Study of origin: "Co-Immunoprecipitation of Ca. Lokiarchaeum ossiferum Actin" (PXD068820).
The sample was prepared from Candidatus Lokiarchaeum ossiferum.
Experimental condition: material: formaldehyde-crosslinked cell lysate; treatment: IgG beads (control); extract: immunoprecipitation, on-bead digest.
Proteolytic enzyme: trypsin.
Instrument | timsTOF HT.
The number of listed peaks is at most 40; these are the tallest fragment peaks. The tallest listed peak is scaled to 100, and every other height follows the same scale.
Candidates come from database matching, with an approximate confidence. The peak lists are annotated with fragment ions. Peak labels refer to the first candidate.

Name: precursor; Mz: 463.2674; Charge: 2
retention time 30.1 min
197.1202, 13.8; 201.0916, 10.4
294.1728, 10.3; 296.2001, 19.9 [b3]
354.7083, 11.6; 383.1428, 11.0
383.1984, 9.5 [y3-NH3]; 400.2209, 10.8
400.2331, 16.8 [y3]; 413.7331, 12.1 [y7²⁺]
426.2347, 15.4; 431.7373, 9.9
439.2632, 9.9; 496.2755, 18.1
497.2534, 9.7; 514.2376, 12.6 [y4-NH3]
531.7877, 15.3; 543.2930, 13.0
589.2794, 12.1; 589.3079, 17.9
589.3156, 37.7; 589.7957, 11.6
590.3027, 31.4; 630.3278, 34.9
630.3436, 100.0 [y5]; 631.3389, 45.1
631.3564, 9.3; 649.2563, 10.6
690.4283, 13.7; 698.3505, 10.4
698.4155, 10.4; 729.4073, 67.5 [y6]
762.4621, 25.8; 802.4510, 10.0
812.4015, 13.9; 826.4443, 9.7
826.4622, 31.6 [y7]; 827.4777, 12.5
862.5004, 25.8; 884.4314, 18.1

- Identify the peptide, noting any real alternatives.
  {"VPVVMPQR": "98%"}